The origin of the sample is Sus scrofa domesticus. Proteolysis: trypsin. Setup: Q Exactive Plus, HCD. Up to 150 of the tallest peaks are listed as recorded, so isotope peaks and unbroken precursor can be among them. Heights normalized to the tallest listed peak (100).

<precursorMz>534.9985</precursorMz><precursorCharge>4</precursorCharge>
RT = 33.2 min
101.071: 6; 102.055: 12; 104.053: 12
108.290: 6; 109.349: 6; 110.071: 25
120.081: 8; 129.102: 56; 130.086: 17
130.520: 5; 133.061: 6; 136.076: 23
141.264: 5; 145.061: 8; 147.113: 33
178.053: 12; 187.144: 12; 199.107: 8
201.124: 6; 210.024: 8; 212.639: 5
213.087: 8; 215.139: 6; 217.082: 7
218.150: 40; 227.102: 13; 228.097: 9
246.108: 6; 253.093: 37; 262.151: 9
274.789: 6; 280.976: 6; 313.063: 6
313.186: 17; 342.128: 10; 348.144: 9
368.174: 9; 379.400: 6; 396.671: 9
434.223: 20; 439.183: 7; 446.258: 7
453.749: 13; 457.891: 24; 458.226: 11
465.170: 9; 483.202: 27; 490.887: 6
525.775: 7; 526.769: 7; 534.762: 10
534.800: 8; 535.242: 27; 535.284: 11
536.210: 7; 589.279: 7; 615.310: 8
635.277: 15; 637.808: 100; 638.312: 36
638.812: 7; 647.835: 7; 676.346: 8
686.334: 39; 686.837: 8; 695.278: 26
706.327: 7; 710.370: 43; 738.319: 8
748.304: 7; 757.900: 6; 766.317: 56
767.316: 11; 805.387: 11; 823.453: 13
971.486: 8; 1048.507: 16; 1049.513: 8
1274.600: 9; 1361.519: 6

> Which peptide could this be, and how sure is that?
MVHDPDAPPEDKELESEAK (near certain)

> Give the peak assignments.
102.055 = Imm-E, 104.053 = Imm-M, 110.071 = Imm-H, 129.102 = y1-H2O, 130.086 = y1-NH3, 147.113 = y1, 199.107 = internal PE-CO, 201.124 = y2-NH3, 213.087 = internal DP, 217.082 = internal ES, 218.150 = y2, 227.102 = internal PE, 253.093 = internal HD, 342.128 = internal PED, 348.144 = b6^2+, 368.174 = b3, 434.223 = y4, 439.183 = internal PPED, 457.891 = y12^3+, 458.226 = y12^3+ iso1, 465.170 = internal HDPD, 483.202 = b4, 589.279 = y10^2+, 637.808 = y11^2+, 638.312 = y11^2+ iso1, 638.812 = y11^2+ iso2, 676.346 = y6, 686.334 = y12^2+, 686.837 = y12^2+ iso1, 695.278 = b6, 738.319 = a7, 748.304 = b7-H2O, 766.317 = b7, 767.316 = b7 iso1, 805.387 = y7, 1048.507 = y9, 1049.513 = y9 iso1, 1274.600 = y11